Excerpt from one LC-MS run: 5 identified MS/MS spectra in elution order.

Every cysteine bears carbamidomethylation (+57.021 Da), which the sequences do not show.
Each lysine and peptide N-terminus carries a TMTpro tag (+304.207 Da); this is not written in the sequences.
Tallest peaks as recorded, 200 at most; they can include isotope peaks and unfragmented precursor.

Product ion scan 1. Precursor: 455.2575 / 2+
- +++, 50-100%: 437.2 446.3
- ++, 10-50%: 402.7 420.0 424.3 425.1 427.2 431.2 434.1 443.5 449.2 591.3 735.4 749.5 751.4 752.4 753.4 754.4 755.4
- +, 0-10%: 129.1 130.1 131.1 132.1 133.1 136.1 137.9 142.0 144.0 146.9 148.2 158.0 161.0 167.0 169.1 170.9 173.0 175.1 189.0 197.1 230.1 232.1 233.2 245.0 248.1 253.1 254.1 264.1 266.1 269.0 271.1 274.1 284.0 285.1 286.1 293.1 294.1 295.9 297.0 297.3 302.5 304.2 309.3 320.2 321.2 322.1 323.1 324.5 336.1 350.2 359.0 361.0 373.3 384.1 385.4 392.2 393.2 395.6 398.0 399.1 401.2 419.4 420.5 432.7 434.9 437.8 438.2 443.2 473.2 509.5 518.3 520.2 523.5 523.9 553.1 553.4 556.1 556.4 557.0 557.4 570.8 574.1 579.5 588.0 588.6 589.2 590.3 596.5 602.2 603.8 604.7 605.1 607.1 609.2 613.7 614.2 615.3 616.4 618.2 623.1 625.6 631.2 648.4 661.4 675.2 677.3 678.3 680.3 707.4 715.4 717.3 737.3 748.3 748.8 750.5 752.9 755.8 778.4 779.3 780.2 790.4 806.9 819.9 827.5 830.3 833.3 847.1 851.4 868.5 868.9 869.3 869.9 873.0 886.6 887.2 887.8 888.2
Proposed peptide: SGAAGSR
Chance of being right: 0.95
Calculated monoisotopic mass: 908.5000 Da | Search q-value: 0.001 | Residues the ladder does not order: none
What each peak is: 175.1 = y1 | 518.3 = y6 | 392.2 = b1 | 449.2 = b2 | 520.2 = b3 | 591.3 = b4 | 648.4 = b5 | 735.4 = b6 | 443.2 = y5-H2O | 431.2 = b2-H2O | 717.3 = b6-H2O | 446.3 = precursor-H2O 2+

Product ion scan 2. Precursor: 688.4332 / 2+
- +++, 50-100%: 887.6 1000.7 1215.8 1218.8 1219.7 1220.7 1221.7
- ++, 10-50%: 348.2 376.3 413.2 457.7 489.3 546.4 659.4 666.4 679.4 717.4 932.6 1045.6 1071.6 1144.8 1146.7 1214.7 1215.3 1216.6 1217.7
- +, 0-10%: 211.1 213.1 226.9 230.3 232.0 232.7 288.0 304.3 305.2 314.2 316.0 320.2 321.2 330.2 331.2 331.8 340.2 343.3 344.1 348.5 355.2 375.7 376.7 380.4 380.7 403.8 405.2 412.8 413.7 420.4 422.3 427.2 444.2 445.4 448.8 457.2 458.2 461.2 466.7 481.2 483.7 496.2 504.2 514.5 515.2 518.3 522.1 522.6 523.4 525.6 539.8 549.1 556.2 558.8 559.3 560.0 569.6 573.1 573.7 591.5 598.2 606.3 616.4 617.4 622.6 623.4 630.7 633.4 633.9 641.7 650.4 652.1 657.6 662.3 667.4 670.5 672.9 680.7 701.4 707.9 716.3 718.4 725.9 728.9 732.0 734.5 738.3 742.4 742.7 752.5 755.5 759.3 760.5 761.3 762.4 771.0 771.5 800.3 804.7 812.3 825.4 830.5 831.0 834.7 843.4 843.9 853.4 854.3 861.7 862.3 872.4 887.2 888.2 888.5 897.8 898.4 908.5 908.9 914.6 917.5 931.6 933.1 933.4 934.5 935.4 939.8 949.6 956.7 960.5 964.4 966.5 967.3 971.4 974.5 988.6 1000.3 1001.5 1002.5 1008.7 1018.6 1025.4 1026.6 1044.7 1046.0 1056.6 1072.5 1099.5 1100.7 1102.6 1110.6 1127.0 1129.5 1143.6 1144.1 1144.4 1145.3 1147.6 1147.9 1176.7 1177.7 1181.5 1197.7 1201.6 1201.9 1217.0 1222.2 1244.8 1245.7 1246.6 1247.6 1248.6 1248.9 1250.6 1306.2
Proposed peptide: ALGITTALVGR
Chance of being right: 0.99
Calculated monoisotopic mass: 1374.8519 Da | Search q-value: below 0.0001 | Residues the ladder does not order: G10-R11
What each peak is: 331.2 = y3 | 616.4 = y6 | 717.4 = y7 | 830.5 = y8 | 887.6 = y9 | 1000.7 = y10 | 376.3 = b1 | 489.3 = b2 | 546.4 = b3 | 659.4 = b4 | 760.5 = b5 | 861.7 = b6 | 932.6 = b7 | 1045.6 = b8 | 1144.8 = b9 | 914.6 = b7-H2O | 348.2 = a1 | 518.3 = a3 | 679.4 = precursor-H2O 2+ | 718.4 = y7 M+1 | 761.3 = b5 M+1 | 1001.5 = y10 M+1

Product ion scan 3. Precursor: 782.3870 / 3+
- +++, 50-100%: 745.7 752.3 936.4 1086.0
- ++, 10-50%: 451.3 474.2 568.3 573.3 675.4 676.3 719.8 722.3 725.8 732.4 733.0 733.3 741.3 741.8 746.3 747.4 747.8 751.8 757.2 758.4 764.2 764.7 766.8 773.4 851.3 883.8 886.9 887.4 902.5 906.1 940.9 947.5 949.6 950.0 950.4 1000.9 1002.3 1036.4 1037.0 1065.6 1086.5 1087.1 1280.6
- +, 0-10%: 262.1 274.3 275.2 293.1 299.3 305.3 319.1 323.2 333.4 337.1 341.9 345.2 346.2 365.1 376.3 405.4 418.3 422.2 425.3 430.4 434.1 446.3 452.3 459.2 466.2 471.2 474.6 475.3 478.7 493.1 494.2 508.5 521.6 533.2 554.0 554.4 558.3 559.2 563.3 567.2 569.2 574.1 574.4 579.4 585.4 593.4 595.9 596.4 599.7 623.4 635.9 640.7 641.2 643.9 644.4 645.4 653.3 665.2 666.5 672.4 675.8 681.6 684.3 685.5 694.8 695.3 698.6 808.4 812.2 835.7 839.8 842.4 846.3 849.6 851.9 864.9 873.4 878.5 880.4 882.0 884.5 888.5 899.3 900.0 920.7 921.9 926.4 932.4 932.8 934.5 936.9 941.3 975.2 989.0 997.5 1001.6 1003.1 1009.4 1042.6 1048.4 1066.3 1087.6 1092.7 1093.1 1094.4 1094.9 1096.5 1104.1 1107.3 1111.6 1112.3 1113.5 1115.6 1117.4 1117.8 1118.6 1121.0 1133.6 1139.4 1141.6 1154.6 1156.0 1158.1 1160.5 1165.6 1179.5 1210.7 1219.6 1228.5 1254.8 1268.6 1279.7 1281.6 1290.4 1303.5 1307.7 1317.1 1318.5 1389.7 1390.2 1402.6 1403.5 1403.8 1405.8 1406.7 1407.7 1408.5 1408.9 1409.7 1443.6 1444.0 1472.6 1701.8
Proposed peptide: EAGLTPDEYYEEAVEAVR
Chance of being right: 0.90
Calculated monoisotopic mass: 2344.1395 Da | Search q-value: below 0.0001 | Residues the ladder does not order: A2-L4, T5-P6, D7-E8
What each peak is: 274.3 = y2 | 345.2 = y3 | 474.2 = y4 | 573.3 = y5 | 644.4 = y6 | 773.4 = y7 | 902.5 = y8 | 1065.6 = y9 | 1228.5 = y10 | 1472.6 = y12 | 434.1 = b1 | 675.4 = b4 | 873.4 = b6 | 1280.6 = b9 | 1443.6 = b10 | 722.3 = b10 2+ | 1701.8 = b12 | 851.3 = b12 2+ | 886.9 = b13 2+ | 936.4 = b14 2+ | 1000.9 = b15 2+ | 1036.4 = b16 2+ | 1086.0 = b17 2+ | 947.5 = y17-H2O 2+ | 758.4 = b5-H2O | 574.1 = y5 M+1 | 1281.6 = b9 M+1

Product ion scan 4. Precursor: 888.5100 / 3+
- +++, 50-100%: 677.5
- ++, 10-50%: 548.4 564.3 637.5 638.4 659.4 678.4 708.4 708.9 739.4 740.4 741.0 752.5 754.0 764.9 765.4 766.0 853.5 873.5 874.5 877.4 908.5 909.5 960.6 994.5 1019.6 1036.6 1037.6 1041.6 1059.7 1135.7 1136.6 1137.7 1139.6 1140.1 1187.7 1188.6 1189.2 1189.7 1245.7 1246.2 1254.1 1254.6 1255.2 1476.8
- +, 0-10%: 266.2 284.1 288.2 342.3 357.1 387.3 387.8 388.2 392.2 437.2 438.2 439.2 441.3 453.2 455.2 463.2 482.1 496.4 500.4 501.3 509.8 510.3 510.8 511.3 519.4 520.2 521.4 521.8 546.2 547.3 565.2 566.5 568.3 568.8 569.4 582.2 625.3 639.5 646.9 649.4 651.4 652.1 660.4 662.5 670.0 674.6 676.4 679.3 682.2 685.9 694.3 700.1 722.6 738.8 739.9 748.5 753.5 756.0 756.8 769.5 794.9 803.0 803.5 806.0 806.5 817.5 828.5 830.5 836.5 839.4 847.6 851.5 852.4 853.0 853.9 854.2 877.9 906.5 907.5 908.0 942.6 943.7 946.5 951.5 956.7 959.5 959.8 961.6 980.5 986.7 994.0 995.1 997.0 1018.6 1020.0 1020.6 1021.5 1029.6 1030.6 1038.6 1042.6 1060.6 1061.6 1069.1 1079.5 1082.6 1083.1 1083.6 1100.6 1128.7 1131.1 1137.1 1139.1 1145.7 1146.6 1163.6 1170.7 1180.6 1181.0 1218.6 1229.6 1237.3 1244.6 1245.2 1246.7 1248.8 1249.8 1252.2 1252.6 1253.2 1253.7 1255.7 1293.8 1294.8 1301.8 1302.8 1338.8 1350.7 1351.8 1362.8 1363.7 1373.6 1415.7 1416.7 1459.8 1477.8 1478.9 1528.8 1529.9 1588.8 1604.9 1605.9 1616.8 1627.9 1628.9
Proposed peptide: SATIPVSVQNNLVQGVDHLVLR
Chance of being right: 0.99
Calculated monoisotopic mass: 2662.5091 Da | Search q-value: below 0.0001 | Residues the ladder does not order: A2-T3, P5-V6
What each peak is: 288.2 = y2 | 387.3 = y3 | 500.4 = y4 | 637.5 = y5 | 752.5 = y6 | 851.5 = y7 | 908.5 = y8 | 1036.6 = y9 | 1135.7 = y10 | 1248.8 = y11 | 1362.8 = y12 | 1476.8 = y13 | 1604.9 = y14 | 852.4 = y15 2+ | 994.5 = y18 2+ | 392.2 = b1 | 564.3 = b3 | 677.5 = b4 | 873.5 = b6 | 960.6 = b7 | 1059.7 = b8 | 1187.7 = b9 | 1301.8 = b10 | 708.4 = b11 2+ | 1528.8 = b12 | 764.9 = b12 2+ | 1627.9 = b13 | 1139.6 = b19 2+ | 1188.6 = b20 2+ | 1245.7 = b21 2+ | 1018.6 = y9-H2O | 1019.6 = y9-NH3 | 659.4 = b4-H2O | 942.6 = b7-H2O | 1170.7 = b9-NH3 | 1041.6 = b8-H2O or y19-H2O 2+ | 501.3 = y4 M+1 | 565.2 = b3 M+1 | 638.4 = y5 M+1 | 660.4 = b4-H2O M+1 | 678.4 = b4 M+1 | 753.5 = y6 M+1 | 874.5 = b6 M+1 | 909.5 = y8 M+1 | 943.7 = b7-H2O M+1 | 961.6 = b7 M+1 | 1037.6 = y9 M+1 | 1060.6 = b8 M+1 | 1249.8 = y11 M+1 | 1477.8 = y13 M+1 | 1605.9 = y14 M+1

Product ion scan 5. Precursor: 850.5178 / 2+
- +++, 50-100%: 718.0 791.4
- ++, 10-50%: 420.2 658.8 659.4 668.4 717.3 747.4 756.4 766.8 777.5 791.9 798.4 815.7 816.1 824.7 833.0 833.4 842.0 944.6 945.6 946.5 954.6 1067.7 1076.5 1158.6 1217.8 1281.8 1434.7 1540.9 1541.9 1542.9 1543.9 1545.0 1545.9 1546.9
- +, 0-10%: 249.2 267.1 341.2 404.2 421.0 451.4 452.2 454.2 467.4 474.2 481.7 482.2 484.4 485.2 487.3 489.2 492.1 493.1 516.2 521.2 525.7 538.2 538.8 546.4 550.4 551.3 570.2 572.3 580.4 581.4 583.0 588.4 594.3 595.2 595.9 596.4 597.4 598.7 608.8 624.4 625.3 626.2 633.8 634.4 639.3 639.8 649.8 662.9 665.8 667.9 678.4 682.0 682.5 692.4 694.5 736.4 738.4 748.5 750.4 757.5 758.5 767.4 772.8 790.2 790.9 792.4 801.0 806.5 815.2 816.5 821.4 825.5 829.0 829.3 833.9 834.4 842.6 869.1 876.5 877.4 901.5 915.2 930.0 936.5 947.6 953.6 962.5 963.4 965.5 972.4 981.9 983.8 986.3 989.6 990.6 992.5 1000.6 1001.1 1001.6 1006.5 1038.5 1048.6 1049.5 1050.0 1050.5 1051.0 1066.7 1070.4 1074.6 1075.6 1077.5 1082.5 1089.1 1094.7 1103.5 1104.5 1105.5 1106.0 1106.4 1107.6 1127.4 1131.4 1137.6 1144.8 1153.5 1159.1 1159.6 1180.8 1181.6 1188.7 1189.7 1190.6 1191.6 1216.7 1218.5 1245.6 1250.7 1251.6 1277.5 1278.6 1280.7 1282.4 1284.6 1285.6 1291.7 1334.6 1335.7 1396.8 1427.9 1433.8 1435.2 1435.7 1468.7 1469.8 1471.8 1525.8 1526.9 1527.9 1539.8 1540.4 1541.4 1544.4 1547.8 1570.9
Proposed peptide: DTLIELNLPLVR
Chance of being right: 0.90
Calculated monoisotopic mass: 1699.0205 Da | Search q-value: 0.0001 | Residues the ladder does not order: P9-R12
What each peak is: 484.4 = y4 | 597.4 = y5 | 824.7 = y7 | 953.6 = y8 | 1066.7 = y9 | 1280.7 = y11 | 420.2 = b1 | 521.2 = b2 | 634.4 = b3 | 747.4 = b4 | 876.5 = b5 | 989.6 = b6 | 1216.7 = b8 | 1075.6 = a7 | 421.0 = b1 M+1

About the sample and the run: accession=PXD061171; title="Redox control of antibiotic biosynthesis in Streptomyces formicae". Taxonomy: Streptomyces formicae. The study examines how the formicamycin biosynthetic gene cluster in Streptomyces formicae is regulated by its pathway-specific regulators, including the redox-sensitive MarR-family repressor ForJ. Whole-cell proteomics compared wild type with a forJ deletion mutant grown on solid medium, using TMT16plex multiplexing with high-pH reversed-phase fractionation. Recorded for this sample: material: whole-cell biomass; medium: SFM agar; time: 5 days growth. Protease: trypsin. Acquisition: CID on Orbitrap Eclipse. Fragment m/z values are accurate only to about 0.5.